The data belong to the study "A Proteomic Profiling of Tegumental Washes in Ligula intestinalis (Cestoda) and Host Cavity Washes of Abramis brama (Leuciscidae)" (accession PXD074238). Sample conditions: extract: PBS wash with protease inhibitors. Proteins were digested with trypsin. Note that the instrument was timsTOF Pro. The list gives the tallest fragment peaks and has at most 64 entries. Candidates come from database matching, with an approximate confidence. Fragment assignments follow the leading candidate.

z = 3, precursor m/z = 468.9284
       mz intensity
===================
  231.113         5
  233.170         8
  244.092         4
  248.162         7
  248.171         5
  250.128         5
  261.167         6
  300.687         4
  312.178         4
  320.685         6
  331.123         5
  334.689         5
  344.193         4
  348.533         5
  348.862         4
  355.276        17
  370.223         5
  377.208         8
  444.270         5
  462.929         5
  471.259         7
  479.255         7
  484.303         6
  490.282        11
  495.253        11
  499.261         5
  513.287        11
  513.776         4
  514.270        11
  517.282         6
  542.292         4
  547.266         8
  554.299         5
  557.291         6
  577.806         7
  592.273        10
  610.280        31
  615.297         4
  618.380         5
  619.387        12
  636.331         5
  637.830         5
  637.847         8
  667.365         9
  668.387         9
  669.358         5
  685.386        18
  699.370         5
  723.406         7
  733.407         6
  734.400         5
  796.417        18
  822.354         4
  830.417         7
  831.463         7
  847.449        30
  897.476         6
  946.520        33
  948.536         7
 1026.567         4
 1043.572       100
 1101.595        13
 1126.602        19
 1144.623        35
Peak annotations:
y2 248.162
y5-H2O++ 300.687
b3-H2O 344.193
y3 377.208
precursor-H2O+++ 462.929
int(NDKL) 471.259
y4 490.282
y9-H2O++ 513.287
y9-NH3++ 513.776
y5 618.380
y11-NH3++ 637.830
y6 733.407
y7-NH3 830.417
y7 847.449
b8-H2O 897.476
y8 946.520
y9 1043.572
y10-H2O 1126.602
y10 1144.623
Call: LFTPVNDKLETK (0.99)
PTMs: none | Elemental formula: C64H105N15O20 | Precursor neutral mass: 1403.763 Da | Residues the ladder does not order: L1-F2, T11-K12